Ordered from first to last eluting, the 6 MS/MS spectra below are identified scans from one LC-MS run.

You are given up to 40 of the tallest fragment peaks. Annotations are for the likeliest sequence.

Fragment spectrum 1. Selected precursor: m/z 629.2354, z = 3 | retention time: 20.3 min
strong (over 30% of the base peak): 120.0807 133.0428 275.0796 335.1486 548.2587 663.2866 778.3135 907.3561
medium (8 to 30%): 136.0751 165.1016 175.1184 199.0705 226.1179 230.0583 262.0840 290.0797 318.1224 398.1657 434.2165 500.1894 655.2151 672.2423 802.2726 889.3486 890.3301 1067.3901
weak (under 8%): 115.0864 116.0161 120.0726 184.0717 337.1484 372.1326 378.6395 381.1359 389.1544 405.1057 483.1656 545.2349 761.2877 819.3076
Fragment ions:
| m/z | ion |
|---|---|
| 175.12 | y1 +R |
| 335.15 | y2 +C[+57.0215] |
| 434.22 | y3 +V |
| 548.26 | y4 +N |
| 663.29 | y5 +D |
| 778.31 | y6 +D |
| 907.36 | y7 +E |
| 1067.39 | y8 +C[+57.0215] |
| 275.08 | b2 +C[+57.0215]N |
| 372.13 | b3 +P |
| 500.19 | b4 +Q |
| 672.24 | b6 +N[+0.9840]G |
| 819.31 | b7 +F |
| 318.12 | y2-NH3 |
| 761.29 | y6-NH3 |
| 889.35 | y7-H2O |
| 890.33 | y7-NH3 |
| 483.17 | b4-NH3 |
| 655.22 | b6-NH3 |
| 802.27 | b7-NH3 |
| 133.04 | a1 |
| 226.12 | PQ internal |
| 262.08 | C[+57.0215]E-CO internal |
| 290.08 | C[+57.0215]E internal |
| 398.17 | PQN[+0.9840]G internal |
| 405.11 | C[+57.0215]ED internal |
| 545.23 | PQN[+0.9840]GF internal |
| 120.08 | F immonium |
Hits:
1. C[+57.0215]NPQN[+0.9840]GFC[+57.0215]EDDNVC[+57.0215]R	95%
2. C[+57.0215]NPQ[+0.9840]NGFC[+57.0215]EDDNVC[+57.0215]R	5%
Modifications: carbamidomethylation on C1, deamidation on N5, carbamidomethylation on C8 and carbamidomethylation on C14 | Residues whose order the peaks leave open: C1-N2, N5-G6

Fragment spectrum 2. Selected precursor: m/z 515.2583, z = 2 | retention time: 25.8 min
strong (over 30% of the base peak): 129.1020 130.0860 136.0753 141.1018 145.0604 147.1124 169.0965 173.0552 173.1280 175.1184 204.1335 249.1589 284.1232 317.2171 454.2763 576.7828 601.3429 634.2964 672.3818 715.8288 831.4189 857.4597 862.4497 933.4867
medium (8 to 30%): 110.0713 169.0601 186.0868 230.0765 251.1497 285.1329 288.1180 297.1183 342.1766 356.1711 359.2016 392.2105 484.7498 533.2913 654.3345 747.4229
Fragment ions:
| m/z | ion |
|---|---|
| 147.11 | y1 +K |
| 204.13 | y2 +G |
| 317.22 | y3 +L |
| 454.28 | y4 +H |
| 601.34 | y5 +F |
| 672.38 | y6 +A |
| 857.46 | y8 +GQ |
| 173.06 | b1 +[+43.0058]-E |
| 230.08 | b2 +G |
| 129.10 | y1-H2O |
| 130.09 | y1-NH3 |
| 392.21 | y7-NH3²⁺ |
| 145.06 | a1 |
| 356.17 | AFH internal |
| 110.07 | H immonium |
Hits:
1. [+43.0058]-EGQAFHLGK	99%
Modifications: carbamylation on the N-terminus | Residues whose order the peaks leave open: none

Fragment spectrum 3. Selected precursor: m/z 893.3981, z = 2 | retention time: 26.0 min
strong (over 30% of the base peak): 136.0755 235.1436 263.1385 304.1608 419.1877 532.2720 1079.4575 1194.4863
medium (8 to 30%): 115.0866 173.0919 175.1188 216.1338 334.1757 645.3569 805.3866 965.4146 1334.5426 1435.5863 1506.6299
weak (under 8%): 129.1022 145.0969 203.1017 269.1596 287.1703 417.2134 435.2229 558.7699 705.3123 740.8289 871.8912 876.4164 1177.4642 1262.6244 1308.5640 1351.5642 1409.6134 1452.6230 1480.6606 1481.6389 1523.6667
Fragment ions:
| m/z | ion |
|---|---|
| 175.12 | y1 +R |
| 304.16 | y2 +E |
| 419.19 | y3 +D |
| 532.27 | y4 +L |
| 645.36 | y5 +I |
| 805.39 | y6 +C[+57.0215] |
| 965.41 | y7 +C[+57.0215] |
| 1079.46 | y8 +N |
| 1194.49 | y9 +D |
| 1351.56 | y10 +R[+0.9840] |
| 1452.62 | y11 +T |
| 1523.67 | y12 +A |
| 263.14 | b2 +YV |
| 334.18 | b3 +A |
| 435.22 | b4 +T |
| 1177.46 | y9-NH3 |
| 1334.54 | y10-NH3 |
| 1435.59 | y11-NH3 |
| 1506.63 | y12-NH3 |
| 417.21 | b4-H2O |
| 235.14 | a2 |
| 145.10 | AT-CO internal |
| 173.09 | AT internal |
| 136.08 | Y immonium |
Hits:
1. YVATR[+0.9840]DNC[+57.0215]C[+57.0215]ILDER	99%
Modifications: citrullination on R5, carbamidomethylation on C8 and carbamidomethylation on C9 | Residues whose order the peaks leave open: Y1-V2

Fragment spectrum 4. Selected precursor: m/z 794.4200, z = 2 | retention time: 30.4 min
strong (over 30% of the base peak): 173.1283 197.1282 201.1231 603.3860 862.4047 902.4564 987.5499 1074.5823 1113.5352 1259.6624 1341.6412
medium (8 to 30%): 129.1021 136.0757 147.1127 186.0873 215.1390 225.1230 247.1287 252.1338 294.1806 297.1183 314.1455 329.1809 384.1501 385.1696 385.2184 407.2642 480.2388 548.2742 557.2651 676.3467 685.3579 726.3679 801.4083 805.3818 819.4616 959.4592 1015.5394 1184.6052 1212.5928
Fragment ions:
| m/z | ion |
|---|---|
| 147.11 | y1 +K |
| 294.18 | y2 +F |
| 407.26 | y3 +L |
| 603.39 | y5 +PV |
| 819.46 | y7 +SE |
| 987.55 | y9 +PA |
| 1074.58 | y10 +S |
| 1259.66 | y12 +GQ |
| 201.12 | b2 +SI |
| 329.18 | b3 +Q |
| 129.10 | y1-H2O |
| 685.36 | y13-H2O²⁺ |
| 173.13 | a2 |
| 186.09 | QG internal |
| 197.13 | PV internal |
| 314.15 | QGQ internal |
| 385.17 | PASE internal |
Hits:
1. SIQGQSPASEPVLFK	99%
Modifications: none | Residues whose order the peaks leave open: S1-I2, G4-Q5, P7-A8, S9-E10, P11-V12

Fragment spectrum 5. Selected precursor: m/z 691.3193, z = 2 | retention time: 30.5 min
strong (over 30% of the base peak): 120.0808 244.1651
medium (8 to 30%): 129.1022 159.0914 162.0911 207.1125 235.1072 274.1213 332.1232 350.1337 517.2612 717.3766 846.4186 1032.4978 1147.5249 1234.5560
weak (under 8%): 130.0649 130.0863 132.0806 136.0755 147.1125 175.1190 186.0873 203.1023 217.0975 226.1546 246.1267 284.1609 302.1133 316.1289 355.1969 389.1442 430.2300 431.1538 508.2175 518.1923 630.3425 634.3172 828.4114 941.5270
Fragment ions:
| m/z | ion |
|---|---|
| 147.11 | y1 +K |
| 244.17 | y2 +P |
| 430.23 | y4 +GE |
| 517.26 | y5 +S |
| 630.34 | y6 +L |
| 717.38 | y7 +S |
| 846.42 | y8 +E |
| 1032.50 | y9 +W |
| 1147.52 | y10 +D |
| 1234.56 | y11 +S |
| 235.11 | b2 +FS |
| 350.13 | b3 +D |
| 129.10 | y1-H2O |
| 130.09 | y1-NH3 |
| 226.15 | y2-H2O |
| 355.20 | y3-H2O |
| 828.41 | y8-H2O |
| 217.10 | b2-H2O |
| 332.12 | b3-H2O |
| 207.11 | a2 |
| 302.11 | DW internal |
| 316.13 | WE internal |
| 389.14 | SDW internal |
| 431.15 | DWE internal |
| 120.08 | F immonium |
| 159.09 | W immonium |
Hits:
1. FSDWESLSGEPK	99%
Modifications: none | Residues whose order the peaks leave open: G9-E10

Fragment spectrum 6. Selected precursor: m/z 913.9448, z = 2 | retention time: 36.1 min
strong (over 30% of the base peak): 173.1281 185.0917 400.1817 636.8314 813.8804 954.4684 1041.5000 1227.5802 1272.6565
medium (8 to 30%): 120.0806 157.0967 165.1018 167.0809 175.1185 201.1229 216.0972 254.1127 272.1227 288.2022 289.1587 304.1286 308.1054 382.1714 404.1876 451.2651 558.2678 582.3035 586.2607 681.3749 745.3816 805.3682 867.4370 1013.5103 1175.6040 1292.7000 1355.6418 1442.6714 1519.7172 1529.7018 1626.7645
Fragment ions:
| m/z | ion |
|---|---|
| 175.12 | y1 +R |
| 288.20 | y2 +L |
| 451.27 | y3 +Y |
| 582.30 | y4 +M |
| 681.37 | y5 +V |
| 867.44 | y7 +GE |
| 954.47 | y8 +S |
| 1041.50 | y9 +S |
| 1227.58 | y10 +W |
| 1355.64 | y11 +Q |
| 1442.67 | y12 +S |
| 1529.70 | y13 +S |
| 1626.76 | y14 +P |
| 813.88 | y14²⁺ |
| 201.12 | b2 +SL |
| 805.37 | y14-NH3²⁺ |
| 173.13 | a2 |
| 157.10 | PS-CO internal |
| 167.08 | PS-H2O internal |
| 185.09 | PS internal |
| 216.10 | SQ internal |
| 254.11 | PSS-H2O internal |
| 272.12 | PSS internal |
| 400.18 | PSSQ internal |
| 586.26 | PSSQW internal |
Hits:
1. SLPSSQWSSGEVMYLR	99%
Modifications: none | Residues whose order the peaks leave open: S1-L2, G10-E11
Likely co-fragmented peptide: FC[+57.0215]SC[+57.0215]PPGYILLDDNR (2+), giving y2 289.16, b2 308.11, y3 404.19, y6 745.38, y10 1175.60, y11 1272.66, y13 1519.72

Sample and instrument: The biological source of the sample is Homo sapiens. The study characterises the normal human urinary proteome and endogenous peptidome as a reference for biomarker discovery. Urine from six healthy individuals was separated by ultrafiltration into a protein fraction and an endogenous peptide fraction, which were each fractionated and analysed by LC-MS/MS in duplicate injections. Experimental condition: material: urine; clinical group: healthy; extract: protein fraction (ultrafiltration retentate, digested); fraction: fraction 3-5; method: LC-MS/MS, Q Exactive. Method used for fragmentation: HCD.